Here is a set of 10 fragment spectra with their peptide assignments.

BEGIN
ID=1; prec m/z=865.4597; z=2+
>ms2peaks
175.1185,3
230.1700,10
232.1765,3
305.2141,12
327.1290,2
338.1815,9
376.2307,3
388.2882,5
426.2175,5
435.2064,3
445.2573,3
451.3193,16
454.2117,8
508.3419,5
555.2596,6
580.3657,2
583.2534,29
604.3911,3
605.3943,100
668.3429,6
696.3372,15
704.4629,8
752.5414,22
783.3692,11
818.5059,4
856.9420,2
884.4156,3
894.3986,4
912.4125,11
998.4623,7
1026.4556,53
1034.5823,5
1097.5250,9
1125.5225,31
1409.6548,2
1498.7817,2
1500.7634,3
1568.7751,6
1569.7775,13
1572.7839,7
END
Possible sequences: {"[+304.2071]-C[+45.9877]EISENVPGK[+304.2071]": "90%"}
Taxon: Mus musculus
Annotation: 305.2141 (whole tag); 426.2175 (a1); 451.3193 (y1); 454.2117 (b1); 508.3419 (y2); 555.2596 (a2); 583.2534 (b2); 605.3943 (y3); 668.3429 (a3); 696.3372 (b3); 704.4629 (y4); 783.3692 (b4); 818.5059 (y5); 856.9420 (parent-NH3^2); 884.4156 (a5); 894.3986 (b5-H2O); 912.4125 (b5); 998.4623 (a6); 1026.4556 (b6); 1034.5823 (y7); 1097.5250 (a7); 1125.5225 (b7)

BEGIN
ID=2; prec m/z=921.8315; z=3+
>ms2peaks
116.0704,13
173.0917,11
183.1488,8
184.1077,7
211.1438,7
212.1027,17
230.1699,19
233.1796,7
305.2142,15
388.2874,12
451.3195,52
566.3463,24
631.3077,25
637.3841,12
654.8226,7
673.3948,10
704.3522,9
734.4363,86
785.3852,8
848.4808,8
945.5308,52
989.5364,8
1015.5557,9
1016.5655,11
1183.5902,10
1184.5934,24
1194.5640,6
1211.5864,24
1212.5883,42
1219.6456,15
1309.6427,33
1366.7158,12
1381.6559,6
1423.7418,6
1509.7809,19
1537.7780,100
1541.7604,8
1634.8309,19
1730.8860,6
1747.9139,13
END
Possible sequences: {"[+304.2071]-C[+45.9877]K[+304.2071]EGFFGNPLAPNPADK[+304.2071]": "90%"}
Taxon: Mus musculus
Annotation: 183.1488 (internal PL-CO); 184.1077 (internal NP-CO); 211.1438 (internal PL); 212.1027 (internal NP); 305.2142 (whole tag); 451.3195 (y1); 566.3463 (y2); 637.3841 (y3); 734.4363 (y4); 848.4808 (y5); 945.5308 (y6); 1015.5557 (b3); 1016.5655 (y7); 1219.6456 (b5); 1366.7158 (b6); 1423.7418 (b7); 1509.7809 (a8); 1537.7780 (b8); 1634.8309 (b9); 1730.8860 (b10-NH3); 1747.9139 (b10)

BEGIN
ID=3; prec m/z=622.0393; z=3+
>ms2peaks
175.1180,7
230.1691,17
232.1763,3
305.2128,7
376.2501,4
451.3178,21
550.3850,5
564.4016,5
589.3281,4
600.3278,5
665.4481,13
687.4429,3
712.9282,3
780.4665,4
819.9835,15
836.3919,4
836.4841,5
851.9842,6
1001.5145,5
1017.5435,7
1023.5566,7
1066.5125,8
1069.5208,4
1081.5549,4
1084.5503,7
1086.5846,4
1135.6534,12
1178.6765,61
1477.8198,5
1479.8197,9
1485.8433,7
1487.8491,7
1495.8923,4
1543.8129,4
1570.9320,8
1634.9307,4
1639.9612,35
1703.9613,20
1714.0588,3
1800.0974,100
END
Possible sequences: {"(+304.21)-AK(+304.21)M(+15.99)EDTLK(+304.21)": "90%"}
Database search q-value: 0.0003; Taxon: Mus musculus
Annotation: 305.2128 (whole tag); 376.2501 (b1); 451.3178 (y1); 564.4016 (y2); 600.3278 (b5^2); 665.4481 (y3); 1135.6534 (b5-CH4SO)

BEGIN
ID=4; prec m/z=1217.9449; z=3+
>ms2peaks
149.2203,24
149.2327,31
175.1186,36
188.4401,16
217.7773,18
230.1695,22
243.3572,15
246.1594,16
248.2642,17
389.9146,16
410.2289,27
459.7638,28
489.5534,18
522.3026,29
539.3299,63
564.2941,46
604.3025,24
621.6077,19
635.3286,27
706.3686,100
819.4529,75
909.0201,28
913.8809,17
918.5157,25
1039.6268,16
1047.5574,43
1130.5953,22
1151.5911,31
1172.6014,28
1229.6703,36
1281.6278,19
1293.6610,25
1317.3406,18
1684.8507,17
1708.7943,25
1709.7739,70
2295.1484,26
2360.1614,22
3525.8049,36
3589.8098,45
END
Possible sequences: {"[+304.2071]-SGDAAIVEM[+15.9949]VPGK[+304.2071]PM[+15.9949]C[+45.9877]VESFSQYPPLGR": "90%"}
Taxon: Mus musculus
Annotation: 175.1186 (y1); 522.3026 (y5-NH3); 539.3299 (y5); 564.2941 (b3); 635.3286 (b4); 706.3686 (b5); 819.4529 (b6); 918.5157 (b7); 1047.5574 (b8); 1130.5953 (b9-CH4SO); 1151.5911 (y10); 1229.6703 (b10-CH4SO); 1293.6610 (b10); 2295.1484 (y18-CH4SO)

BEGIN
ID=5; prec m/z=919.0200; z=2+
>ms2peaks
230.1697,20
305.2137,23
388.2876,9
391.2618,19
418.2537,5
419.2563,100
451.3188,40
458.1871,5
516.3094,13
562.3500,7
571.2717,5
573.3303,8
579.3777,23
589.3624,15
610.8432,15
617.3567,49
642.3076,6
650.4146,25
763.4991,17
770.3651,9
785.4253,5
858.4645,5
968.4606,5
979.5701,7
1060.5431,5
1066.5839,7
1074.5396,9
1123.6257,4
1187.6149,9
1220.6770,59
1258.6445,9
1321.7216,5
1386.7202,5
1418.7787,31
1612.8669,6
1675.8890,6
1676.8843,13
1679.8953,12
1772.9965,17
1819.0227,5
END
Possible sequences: {"(+304.21)-NPTPGSSELAQK(+304.21)": "99%"}
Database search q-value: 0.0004; Taxon: Mus musculus
Annotation: 305.2137 (whole tag); 391.2618 (a1); 419.2563 (b1); 451.3188 (y1); 458.1871 (internal PGSSE); 516.3094 (b2); 562.3500 (y2-NH3); 571.2717 (internal PGSSEL); 579.3777 (y2); 589.3624 (a3); 610.8432 (y9^2); 617.3567 (b3); 650.4146 (y3); 763.4991 (y4); 858.4645 (b6); 979.5701 (y6); 1074.5396 (b8); 1123.6257 (y8); 1187.6149 (b9); 1220.6770 (y9); 1321.7216 (y10); 1386.7202 (b11); 1418.7787 (y11)

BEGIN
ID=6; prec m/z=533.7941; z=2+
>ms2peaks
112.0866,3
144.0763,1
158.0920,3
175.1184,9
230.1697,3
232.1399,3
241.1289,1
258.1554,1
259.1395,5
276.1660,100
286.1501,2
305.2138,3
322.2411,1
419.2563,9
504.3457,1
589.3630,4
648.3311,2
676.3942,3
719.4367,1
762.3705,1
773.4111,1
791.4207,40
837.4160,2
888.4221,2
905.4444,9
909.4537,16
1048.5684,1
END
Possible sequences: {"(+304.21)-NLGSDTR": "95%"}
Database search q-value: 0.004; Taxon: Mus musculus
Annotation: 112.0866 (immonium R-NH3); 158.0920 (y1-NH3); 175.1184 (y1); 258.1554 (y2-H2O); 259.1395 (y2-NH3); 276.1660 (y2); 305.2138 (whole tag); 419.2563 (b1); 504.3457 (a2); 589.3630 (b3); 648.3311 (y6); 676.3942 (b4); 773.4111 (b5-H2O); 791.4207 (b5)

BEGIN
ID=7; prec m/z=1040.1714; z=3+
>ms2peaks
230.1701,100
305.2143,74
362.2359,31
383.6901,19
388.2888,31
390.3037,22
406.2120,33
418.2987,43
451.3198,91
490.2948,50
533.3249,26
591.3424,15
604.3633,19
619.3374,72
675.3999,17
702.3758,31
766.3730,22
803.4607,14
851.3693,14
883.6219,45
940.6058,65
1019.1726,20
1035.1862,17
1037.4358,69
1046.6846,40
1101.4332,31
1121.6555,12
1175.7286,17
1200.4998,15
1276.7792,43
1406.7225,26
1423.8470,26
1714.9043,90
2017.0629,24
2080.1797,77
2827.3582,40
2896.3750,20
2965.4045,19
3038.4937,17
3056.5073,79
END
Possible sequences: {"[+304.2071]-GQEM[+15.9949]C[+45.9877]ADYSENTFTEYK[+304.2071]K[+304.2071]": "90%"}
Taxon: Mus musculus
Annotation: 305.2143 (whole tag); 362.2359 (b1); 451.3198 (y1); 490.2948 (b2); 591.3424 (a3); 619.3374 (b3); 702.3758 (b4-CH4SO); 766.3730 (b4); 851.3693 (b5-CH4SO); 883.6219 (y2); 1037.4358 (b7-CH4SO); 1046.6846 (y3); 1101.4332 (b7); 1175.7286 (y4); 1200.4998 (b8-CH4SO); 1276.7792 (y5); 1423.8470 (y6)

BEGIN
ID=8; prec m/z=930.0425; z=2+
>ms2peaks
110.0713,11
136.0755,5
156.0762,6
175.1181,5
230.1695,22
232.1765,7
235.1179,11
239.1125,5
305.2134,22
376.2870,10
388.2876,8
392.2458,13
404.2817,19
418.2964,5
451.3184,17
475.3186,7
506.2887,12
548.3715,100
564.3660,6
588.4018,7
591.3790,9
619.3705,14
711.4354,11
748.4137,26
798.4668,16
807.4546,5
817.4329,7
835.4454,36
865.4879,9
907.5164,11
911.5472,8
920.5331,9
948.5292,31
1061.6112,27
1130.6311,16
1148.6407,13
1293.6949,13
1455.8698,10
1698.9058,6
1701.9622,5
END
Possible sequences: {"(+304.21)-SNLESILSYPK(+304.21)": "99%"}
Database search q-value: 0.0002; Taxon: Mus musculus
Annotation: 136.0755 (immonium Y); 305.2134 (whole tag); 392.2458 (b1); 451.3184 (y1); 506.2887 (b2); 548.3715 (y2); 591.3790 (a3); 619.3705 (b3); 711.4354 (y3); 748.4137 (b4); 798.4668 (y4); 807.4546 (a5); 817.4329 (b5-H2O); 835.4454 (b5); 911.5472 (y5); 920.5331 (a6); 948.5292 (b6); 1061.6112 (b7); 1130.6311 (b8-H2O); 1148.6407 (b8); 1293.6949 (b9-H2O)

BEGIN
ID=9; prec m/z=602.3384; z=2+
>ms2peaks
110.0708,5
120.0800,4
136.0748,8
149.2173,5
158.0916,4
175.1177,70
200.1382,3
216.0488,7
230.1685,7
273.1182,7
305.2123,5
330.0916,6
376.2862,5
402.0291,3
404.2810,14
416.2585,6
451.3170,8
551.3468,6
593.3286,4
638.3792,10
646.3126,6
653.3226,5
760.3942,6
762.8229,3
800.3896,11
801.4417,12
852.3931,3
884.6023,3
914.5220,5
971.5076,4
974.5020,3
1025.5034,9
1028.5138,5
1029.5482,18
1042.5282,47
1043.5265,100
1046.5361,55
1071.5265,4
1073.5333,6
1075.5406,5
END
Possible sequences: {"(+304.21)-VFSYLDR": "99%"}
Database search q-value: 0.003; Taxon: Mus musculus
Annotation: 120.0800 (immonium F); 136.0748 (immonium Y); 158.0916 (y1-NH3); 175.1177 (y1); 273.1182 (y2-NH3); 305.2123 (whole tag); 376.2862 (a1); 404.2810 (b1); 551.3468 (b2); 593.3286 (parent-H2O^2); 638.3792 (b3); 653.3226 (y5); 800.3896 (y6); 801.4417 (b4); 914.5220 (b5); 1029.5482 (b6)

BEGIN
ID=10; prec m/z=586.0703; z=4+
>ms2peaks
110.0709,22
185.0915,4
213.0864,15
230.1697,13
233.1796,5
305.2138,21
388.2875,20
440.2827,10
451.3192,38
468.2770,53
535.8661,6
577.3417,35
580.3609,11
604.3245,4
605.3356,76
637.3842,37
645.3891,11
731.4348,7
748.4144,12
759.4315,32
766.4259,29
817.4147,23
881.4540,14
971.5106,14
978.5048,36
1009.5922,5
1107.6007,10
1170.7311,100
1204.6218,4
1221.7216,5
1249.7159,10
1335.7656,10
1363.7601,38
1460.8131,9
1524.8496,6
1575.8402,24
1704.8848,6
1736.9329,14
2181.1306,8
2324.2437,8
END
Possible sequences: {"(+304.21)-YHPDK(+304.21)NPDEGEK(+304.21)": "99%"}
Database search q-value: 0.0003; Taxon: Mus musculus
Annotation: 110.0709 (immonium H); 185.0915 (internal PD-CO); 213.0864 (internal PD); 305.2138 (whole tag); 440.2827 (a1); 451.3192 (y1); 468.2770 (b1); 577.3417 (a2); 580.3609 (y2); 605.3356 (b2); 637.3842 (y3); 645.3891 (internal PDK(+304.21)); 748.4144 (y4-H2O); 759.4315 (internal PDK(+304.21)N); 766.4259 (y4); 817.4147 (b4); 881.4540 (y5); 971.5106 (internal PDK(+304.21)NPD); 978.5048 (y6); 1221.7216 (a5); 1249.7159 (b5); 1335.7656 (a6); 1363.7601 (b6); 1460.8131 (b7); 1524.8496 (y8); 1575.8402 (b8); 1704.8848 (b9); 1736.9329 (y10)

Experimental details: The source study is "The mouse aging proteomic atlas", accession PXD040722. The sample material stems from Mus musculus. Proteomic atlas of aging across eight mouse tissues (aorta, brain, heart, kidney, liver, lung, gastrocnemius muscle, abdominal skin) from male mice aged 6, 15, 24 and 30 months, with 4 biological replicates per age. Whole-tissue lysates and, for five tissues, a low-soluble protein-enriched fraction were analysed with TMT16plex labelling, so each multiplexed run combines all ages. Digestion: trypsin. The experiment used Orbitrap Fusion Lumos as its mass spectrometer.